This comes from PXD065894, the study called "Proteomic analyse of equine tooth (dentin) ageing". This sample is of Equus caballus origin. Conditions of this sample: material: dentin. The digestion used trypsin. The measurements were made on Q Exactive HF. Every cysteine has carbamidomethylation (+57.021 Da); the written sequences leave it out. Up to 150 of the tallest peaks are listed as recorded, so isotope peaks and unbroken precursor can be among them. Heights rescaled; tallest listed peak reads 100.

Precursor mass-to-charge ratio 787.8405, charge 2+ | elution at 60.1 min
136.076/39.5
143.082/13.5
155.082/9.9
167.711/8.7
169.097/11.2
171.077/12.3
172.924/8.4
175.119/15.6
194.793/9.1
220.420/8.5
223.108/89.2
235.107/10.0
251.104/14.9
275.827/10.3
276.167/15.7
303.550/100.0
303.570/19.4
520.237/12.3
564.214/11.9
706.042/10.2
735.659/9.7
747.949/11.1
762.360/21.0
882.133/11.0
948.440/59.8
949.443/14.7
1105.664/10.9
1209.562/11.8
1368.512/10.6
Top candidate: SYDNFWLEDETR (99%)
Mass error: -1.3 ppm
Matched intensity: 50%
Bond coverage: 7 of 11
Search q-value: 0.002
Protein match: Angiopoietin like 5 (ANGPTL5, F6TIT9)
Position in protein: 258-269
Taxon: Equus caballus
Order not shown by the fragments: S1-Y2, N4-F5, L7-E8, D9-E10
Peaks accounted for:
  175.119 y1
  276.167 y2
  520.237 y4
  762.360 y6
  948.440 y7
  1209.562 y9
  251.104 b2
  223.108 a2
  136.076 Imm-Y
  949.443 y7 iso1